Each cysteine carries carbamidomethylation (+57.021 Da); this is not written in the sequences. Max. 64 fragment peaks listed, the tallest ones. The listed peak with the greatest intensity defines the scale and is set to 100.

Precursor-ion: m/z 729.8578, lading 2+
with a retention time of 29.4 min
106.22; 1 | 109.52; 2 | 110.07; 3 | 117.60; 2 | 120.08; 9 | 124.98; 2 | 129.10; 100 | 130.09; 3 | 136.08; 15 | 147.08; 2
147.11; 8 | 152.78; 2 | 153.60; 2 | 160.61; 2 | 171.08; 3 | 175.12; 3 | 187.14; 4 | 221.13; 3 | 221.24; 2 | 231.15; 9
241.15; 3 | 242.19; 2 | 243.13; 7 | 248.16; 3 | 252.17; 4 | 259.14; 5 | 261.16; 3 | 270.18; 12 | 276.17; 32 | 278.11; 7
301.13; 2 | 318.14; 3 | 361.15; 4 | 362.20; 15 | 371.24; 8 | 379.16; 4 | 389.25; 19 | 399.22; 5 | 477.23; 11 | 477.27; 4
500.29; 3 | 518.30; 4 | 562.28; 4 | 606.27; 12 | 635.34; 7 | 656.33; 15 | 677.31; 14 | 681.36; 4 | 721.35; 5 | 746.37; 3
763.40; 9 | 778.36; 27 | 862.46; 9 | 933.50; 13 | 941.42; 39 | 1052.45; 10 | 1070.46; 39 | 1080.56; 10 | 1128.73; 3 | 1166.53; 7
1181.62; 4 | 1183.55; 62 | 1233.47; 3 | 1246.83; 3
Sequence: FKLEYTAEDNTK (prob. 99%)
Chemical formula: C65H99N15O23; Calculated monoisotopic mass: 1457.7038 Da; Error: -1.9 ppm; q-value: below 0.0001; Species: Prevotella intermedia; Stretches of unproven order: none
Labelled peaks:
106.22; 1 [n/a] | 109.52; 2 [n/a] | 110.07; 3 [n/a] | 117.60; 2 [n/a] | 120.08; 9 [immonium F] | 124.98; 2 [n/a] | 129.10; 100 [y1-H2O] | 130.09; 3 [y1-NH3] | 136.08; 15 [immonium Y] | 147.08; 2 [n/a]
147.11; 8 [y1] | 152.78; 2 [n/a] | 153.60; 2 [n/a] | 160.61; 2 [n/a] | 171.08; 3 [n/a] | 175.12; 3 [n/a] | 187.14; 4 [n/a] | 221.13; 3 [n/a] | 221.24; 2 [n/a] | 231.15; 9 [n/a]
241.15; 3 [n/a] | 242.19; 2 [KL internal] | 243.13; 7 [LE internal] | 248.16; 3 [y2] | 252.17; 4 [n/a] | 259.14; 5 [b2-NH3] | 261.16; 3 [n/a] | 270.18; 12 [n/a] | 276.17; 32 [b2] | 278.11; 7 [n/a]
301.13; 2 [n/a] | 318.14; 3 [n/a] | 361.15; 4 [n/a] | 362.20; 15 [y3] | 371.24; 8 [b3-H2O] | 379.16; 4 [n/a] | 389.25; 19 [b3] | 399.22; 5 [n/a] | 477.23; 11 [y4] | 477.27; 4 [n/a]
500.29; 3 [b4-H2O] | 518.30; 4 [b4] | 562.28; 4 [n/a] | 606.27; 12 [y5] | 635.34; 7 [n/a] | 656.33; 15 [y11^2] | 677.31; 14 [y6] | 681.36; 4 [b5] | 721.35; 5 [n/a] | 746.37; 3 [n/a]
763.40; 9 [n/a] | 778.36; 27 [y7] | 862.46; 9 [n/a] | 933.50; 13 [n/a] | 941.42; 39 [y8] | 1052.45; 10 [y9-H2O] | 1070.46; 39 [y9] | 1080.56; 10 [n/a] | 1128.73; 3 [n/a] | 1166.53; 7 [y10-NH3]
1181.62; 4 [n/a] | 1183.55; 62 [y10] | 1233.47; 3 [n/a] | 1246.83; 3 [n/a]

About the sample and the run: Origin (species): Prevotella intermedia ATCC 25611 = DSM 20706. Conditions of this sample: strain: ATCC 25611. Proteolysis: trypsin. The data come from Orbitrap Fusion Lumos.